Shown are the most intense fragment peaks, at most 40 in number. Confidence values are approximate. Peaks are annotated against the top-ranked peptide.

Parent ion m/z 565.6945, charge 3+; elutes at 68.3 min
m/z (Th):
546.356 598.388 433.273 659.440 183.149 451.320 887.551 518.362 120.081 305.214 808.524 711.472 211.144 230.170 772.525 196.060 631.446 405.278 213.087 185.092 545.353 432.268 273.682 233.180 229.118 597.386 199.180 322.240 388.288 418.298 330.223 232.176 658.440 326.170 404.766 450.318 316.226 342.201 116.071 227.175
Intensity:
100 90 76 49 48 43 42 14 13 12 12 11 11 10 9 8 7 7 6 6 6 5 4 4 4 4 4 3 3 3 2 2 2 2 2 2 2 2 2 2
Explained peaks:
120.081,Imm-F
183.149,int. PI-CO
185.092,int. DP-CO
199.180,int. LI-CO
211.144,int. PI
213.087,int. DP
227.175,int. LI
229.118,int. LD
305.214,cleaved tag
326.170,int. LDP
342.201,int. ILD
404.766,y4²⁺
405.278,a1
433.273,b1
451.320,y1
518.362,a2
546.356,b2
598.388,y2
631.446,a3
659.440,b3
711.472,y3
772.525,b4
808.524,y4
887.551,b5
Suggested sequence: (+304.21)-QLILDPIFK(+304.21) (very high, 99%)
Mods: a TMTpro tag on the N-terminus and a TMTpro tag on K9
Molecular formula: C69[13C]14H137N13[15N]4O19
Monoisotopic mass: 1694.0628 Da
Precursor error: -0.7 ppm
Matched intensity: 90%
Backbone bonds with an ion: 8 of 8
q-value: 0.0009
Source protein: Elongation factor 2 (EEF2, P13639)
Residues: 291-299
Protein's organism: Homo sapiens

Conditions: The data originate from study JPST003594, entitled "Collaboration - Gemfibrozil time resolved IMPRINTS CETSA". Sample organism: Homo sapiens. Conditions of this sample: strain: PC3; fraction: 18. Cleaved with trypsin. How were the spectra acquired? On Q Exactive, using HCD.